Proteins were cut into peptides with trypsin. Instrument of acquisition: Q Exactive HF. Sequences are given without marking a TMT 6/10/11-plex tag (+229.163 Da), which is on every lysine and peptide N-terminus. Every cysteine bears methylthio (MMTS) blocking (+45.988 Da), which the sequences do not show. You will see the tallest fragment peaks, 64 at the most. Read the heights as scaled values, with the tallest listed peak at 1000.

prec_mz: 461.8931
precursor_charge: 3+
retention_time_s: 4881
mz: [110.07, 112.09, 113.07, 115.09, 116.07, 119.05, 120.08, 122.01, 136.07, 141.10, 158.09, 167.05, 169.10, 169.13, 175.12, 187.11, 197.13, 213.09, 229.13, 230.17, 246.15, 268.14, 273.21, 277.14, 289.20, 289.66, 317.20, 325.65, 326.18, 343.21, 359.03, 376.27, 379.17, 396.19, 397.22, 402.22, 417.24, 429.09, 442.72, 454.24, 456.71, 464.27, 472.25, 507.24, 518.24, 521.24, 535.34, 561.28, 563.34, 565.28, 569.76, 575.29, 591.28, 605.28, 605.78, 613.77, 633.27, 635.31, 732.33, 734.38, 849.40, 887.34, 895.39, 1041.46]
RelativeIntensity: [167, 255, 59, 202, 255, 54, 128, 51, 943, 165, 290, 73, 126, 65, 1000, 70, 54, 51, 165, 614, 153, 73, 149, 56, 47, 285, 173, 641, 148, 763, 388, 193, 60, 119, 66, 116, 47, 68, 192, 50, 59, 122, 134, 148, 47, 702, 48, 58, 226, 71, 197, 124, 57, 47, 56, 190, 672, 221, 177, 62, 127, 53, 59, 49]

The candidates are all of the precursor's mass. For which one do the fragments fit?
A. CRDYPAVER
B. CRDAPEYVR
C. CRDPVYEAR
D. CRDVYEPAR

D
Count the b and y ions that match: 7 for A, 7 for B, 9 for C and 15 for D.

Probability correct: 99%
Identified fragments:
  175.12 y1
  246.15 y2
  343.21 y3
  472.25 y4
  635.31 y5
  734.38 y6
  849.40 y7
  379.17 b1
  268.14 b2²⁺
  325.65 b3²⁺
  456.71 b5²⁺
  1041.46 b6
  521.24 b6²⁺
  569.76 b7²⁺
  605.28 b8²⁺
  158.09 y1-NH3
  229.13 y2-NH3
  326.18 y3-NH3
  454.24 y4-H2O
  518.24 b2-NH3
  633.27 b3-NH3
  732.33 b4-NH3
  895.39 b5-NH3
  141.10 internal PA-CO
  169.10 internal PA
  112.09 imm. R-NH3
  136.07 imm. Y
  230.17 whole tag
  605.78 b8²⁺ isotope